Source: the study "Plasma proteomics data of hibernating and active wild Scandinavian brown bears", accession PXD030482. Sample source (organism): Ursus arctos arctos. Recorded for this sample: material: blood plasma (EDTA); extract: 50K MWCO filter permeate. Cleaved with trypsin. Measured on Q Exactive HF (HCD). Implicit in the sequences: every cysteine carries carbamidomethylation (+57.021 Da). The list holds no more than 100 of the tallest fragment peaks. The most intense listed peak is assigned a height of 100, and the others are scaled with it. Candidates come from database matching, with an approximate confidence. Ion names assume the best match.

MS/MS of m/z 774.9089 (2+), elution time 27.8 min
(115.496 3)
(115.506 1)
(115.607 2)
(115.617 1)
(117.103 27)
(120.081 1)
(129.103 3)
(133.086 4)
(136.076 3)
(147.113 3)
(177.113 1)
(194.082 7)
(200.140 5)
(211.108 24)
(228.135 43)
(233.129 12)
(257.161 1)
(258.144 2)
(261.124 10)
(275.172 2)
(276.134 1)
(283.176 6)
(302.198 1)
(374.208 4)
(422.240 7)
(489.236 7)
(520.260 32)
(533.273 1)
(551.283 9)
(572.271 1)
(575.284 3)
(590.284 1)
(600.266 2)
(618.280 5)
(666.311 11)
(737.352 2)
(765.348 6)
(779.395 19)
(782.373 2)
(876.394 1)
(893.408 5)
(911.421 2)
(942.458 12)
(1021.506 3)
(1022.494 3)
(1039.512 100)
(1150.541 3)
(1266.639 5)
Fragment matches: 147.11 is y1 +K, 275.17 is y2 +Q, 422.24 is y3 +F, 551.28 is y4 +E, 666.31 is y5 +D, 779.40 is y6 +L, 942.46 is y7 +Y, 1039.51 is y8 +P, 520.26 is y8²⁺, 1266.64 is y10 +VQ, 283.18 is b2 +[+26.0157]-QK, 129.10 is y1-H2O, 257.16 is y2-H2O, 258.14 is y2-NH3, 533.27 is y4-H2O, 1021.51 is y8-H2O, 1022.49 is y8-NH3, 1150.54 is y9-NH3, 575.28 is y9-H2O²⁺, 200.14 is internal-VQ-CO, 228.14 is internal-VQ, 233.13 is internal-PY-CO, 261.12 is internal-PY, 276.13 is internal-FQ, 374.21 is internal-PYL, 489.24 is internal-PYLD, 618.28 is internal-PYLDE, 765.35 is internal-PYLDEF, 120.08 is immonium F, 136.08 is immonium Y
Best candidate: [+26.0157]-QKVQPYLDEFQK
Estimated probability: 80%
Observed mass: 1547.803 Da